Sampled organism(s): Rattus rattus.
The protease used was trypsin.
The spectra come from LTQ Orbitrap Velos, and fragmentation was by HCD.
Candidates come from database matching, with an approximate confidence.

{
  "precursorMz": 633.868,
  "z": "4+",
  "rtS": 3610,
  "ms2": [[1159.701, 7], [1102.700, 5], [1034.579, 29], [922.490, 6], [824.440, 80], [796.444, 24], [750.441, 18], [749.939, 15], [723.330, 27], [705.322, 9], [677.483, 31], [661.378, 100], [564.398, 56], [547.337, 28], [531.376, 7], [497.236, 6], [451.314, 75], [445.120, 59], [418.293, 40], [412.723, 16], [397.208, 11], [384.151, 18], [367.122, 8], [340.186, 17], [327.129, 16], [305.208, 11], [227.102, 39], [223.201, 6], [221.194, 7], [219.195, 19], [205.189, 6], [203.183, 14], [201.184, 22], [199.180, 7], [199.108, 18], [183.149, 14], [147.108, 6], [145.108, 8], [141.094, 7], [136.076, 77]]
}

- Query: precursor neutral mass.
  A neutral mass of 2531.443 Da follows from (m/z − 1.00728) × 4.

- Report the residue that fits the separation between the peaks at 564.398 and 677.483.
  Peak-to-peak difference 113.085; matches leucine or isoleucine (L/I), residue mass 113.084.

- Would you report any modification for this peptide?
  Yes. Present: an iTRAQ 8-plex tag on the N-terminus and an iTRAQ 8-plex tag on K17.

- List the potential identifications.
  (+304.21)-LENYPIPELGPNDVLLK(+304.21), 99%

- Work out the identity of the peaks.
  136.076 → immonium Y
199.108 → internal-PE-CO
227.102 → internal-PE
305.208 → tag ion
327.129 → internal-PND
340.186 → internal-IPE
384.151 → internal-GPND
397.208 → internal-PELG
418.293 → b1
451.314 → y1
547.337 → b2
564.398 → y2
661.378 → b3
677.483 → y3
749.939 → y11++
750.441 → y11++ M+1
796.444 → a4
824.440 → b4
1034.579 → b6
1159.701 → y8

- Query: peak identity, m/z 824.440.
  m/z 824.440 = b4; the first 4 residues (LENY), charge 1+.

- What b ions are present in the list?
  b1, b2, b3, b4 and b6.

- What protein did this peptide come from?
  Sorbitol dehydrogenase (Sord, P27867, Rattus norvegicus), residues 22 to 38.